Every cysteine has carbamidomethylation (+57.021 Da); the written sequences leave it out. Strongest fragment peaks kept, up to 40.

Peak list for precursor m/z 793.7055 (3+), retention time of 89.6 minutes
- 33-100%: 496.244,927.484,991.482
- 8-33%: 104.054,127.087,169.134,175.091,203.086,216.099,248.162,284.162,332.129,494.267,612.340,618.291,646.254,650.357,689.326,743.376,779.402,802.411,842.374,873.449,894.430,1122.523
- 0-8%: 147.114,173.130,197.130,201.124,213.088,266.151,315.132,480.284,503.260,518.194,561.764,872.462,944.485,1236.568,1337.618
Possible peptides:
1) AMEADQPVSLTNMPDEGVM[+15.9949]VTK [99%]
Mods: oxidation on M19
Mass error: +6.0 ppm
Share of listed intensity explained: 81%
Source protein: Interleukin-1 receptor antagonist protein (IL1RN, P18510)
Protein positions: 149-170
Residues the ladder does not order: A1-M2, A4-D5, P7-V8, S9-L10, G17-V18, M19-V20
Annotation:
104.054  immonium M
147.114  y1
169.134  int PV-28
173.130  int SL-28
175.091  a2
197.130  int PV
201.124  int SL
203.086  b2
213.088  int PD
216.099  int TN
248.162  y2
266.151  int PVS-18
284.162  int PVS
315.132  int ADQ
332.129  b3
494.267  y4
496.244  y9^2+
518.194  b5
561.764  y10^2+
612.340  int PVSLTN
646.254  b6
650.357  y6
779.402  y7
842.374  b8
894.430  y8
927.484  y9-64
991.482  y9
1122.523  y10
1236.568  y11
1337.618  y12

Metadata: The sample was obtained from Homo sapiens. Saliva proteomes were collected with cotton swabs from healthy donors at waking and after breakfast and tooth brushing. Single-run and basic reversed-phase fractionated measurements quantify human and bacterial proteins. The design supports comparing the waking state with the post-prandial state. Sample details: material: saliva; clinical group: healthy; fraction: 3. Fragmentation used: HCD.